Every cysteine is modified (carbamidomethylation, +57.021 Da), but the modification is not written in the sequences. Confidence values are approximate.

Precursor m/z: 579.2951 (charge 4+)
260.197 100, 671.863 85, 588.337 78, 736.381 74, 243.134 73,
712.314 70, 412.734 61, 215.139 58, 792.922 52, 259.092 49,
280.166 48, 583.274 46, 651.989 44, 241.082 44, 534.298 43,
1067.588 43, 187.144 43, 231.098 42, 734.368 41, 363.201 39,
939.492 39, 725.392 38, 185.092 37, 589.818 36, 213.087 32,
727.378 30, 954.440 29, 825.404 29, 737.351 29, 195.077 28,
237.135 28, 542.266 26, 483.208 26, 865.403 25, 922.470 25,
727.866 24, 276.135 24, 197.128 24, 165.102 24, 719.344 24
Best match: QTLEEELEFQKDVHAQELK
Confidence: near certain, 99%
PTMs: none; Molecular formula: C101H160N26O36; Mass error: +1.1 ppm; Intensity explained: 81%; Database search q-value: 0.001; Measured neutral mass: 2313.151 Da; Residues the ladder does not order: Q1-E6, F9-Q10, A15-E17, L18-K19
Fragment matches:
260.197 100 [y2], 671.863 85 [y11++], 588.337 78 [y5], 736.381 74 [y12++], 243.134 73 [int. LE],
712.314 70 [b6-H2O], 412.734 61 [y7++], 215.139 58 [int. TL], 792.922 52 [y13++], 259.092 49 [int. EE],
280.166 48 [n/a], 583.274 46 [b5-H2O], 651.989 44 [n/a], 241.082 44 [int. EE-H2O], 534.298 43 [y9++],
1067.588 43 [y9], 187.144 43 [int. TL-CO], 231.098 42 [int. EE-CO], 734.368 41 [n/a], 363.201 39 [y6++],
939.492 39 [y8], 725.392 38 [y6], 185.092 37 [n/a], 589.818 36 [y10-NH3++], 213.087 32 [b2-NH3],
727.378 30 [y12-H2O++], 954.440 29 [b8-H2O], 825.404 29 [b7-H2O], 737.351 29 [b12-NH3++], 195.077 28 [n/a],
237.135 28 [int. VH], 542.266 26 [n/a], 483.208 26 [n/a], 865.403 25 [n/a], 922.470 25 [y8-NH3],
727.866 24 [y12-NH3++], 276.135 24 [int. FQ], 197.128 24 [int. TL-H2O], 165.102 24 [n/a], 719.344 24 [n/a]

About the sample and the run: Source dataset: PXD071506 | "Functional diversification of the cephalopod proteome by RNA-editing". Species listed for the study: Homo sapiens and Doryteuthis pealeii. Digestion of the proteins employed trypsin. The peptide ions were fragmented by HCD; the mass spectrometer was Orbitrap Exploris 480.